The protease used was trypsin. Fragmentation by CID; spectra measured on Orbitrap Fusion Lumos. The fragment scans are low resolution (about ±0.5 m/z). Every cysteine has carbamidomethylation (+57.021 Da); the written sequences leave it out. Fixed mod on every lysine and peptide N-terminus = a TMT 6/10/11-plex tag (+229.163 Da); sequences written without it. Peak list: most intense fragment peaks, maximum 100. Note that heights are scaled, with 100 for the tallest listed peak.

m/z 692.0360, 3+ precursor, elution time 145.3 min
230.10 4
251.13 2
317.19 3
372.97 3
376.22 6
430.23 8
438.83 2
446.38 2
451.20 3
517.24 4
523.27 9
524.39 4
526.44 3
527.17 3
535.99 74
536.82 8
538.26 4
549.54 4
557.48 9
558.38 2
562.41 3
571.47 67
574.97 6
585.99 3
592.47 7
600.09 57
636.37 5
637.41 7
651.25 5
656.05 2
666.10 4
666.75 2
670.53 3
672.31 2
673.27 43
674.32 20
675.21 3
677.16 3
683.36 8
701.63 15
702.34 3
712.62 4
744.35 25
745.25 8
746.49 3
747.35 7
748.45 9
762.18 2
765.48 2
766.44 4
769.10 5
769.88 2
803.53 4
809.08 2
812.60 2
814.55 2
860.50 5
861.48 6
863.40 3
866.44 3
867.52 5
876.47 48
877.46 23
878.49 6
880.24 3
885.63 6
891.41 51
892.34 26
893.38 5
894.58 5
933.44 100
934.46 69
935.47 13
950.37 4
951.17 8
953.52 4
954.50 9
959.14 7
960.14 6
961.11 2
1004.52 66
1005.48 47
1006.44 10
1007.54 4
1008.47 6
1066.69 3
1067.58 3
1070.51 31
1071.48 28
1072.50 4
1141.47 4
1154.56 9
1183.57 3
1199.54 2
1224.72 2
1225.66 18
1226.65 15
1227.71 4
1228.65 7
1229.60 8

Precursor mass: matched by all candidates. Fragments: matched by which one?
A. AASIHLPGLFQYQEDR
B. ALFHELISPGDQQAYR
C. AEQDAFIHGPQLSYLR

It is C, AEQDAFIHGPQLSYLR.

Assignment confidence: 0.99
Peak identities:
m/z 430.23: b2
m/z 451.20: y3
m/z 535.99: y9 2+
m/z 538.26: y4
m/z 571.47: b8 2+
m/z 600.09: b9 2+
m/z 673.27: b4
m/z 674.32: b4 isotope
m/z 701.63: y12 2+
m/z 744.35: b5
m/z 745.25: b5 isotope
m/z 876.47: y7
m/z 877.46: y7 isotope
m/z 891.41: b6
m/z 892.34: b6 isotope
m/z 933.44: y8
m/z 934.46: y8 isotope
m/z 1004.52: b7
m/z 1005.48: b7 isotope
m/z 1070.51: y9
m/z 1141.47: b8
m/z 1183.57: y10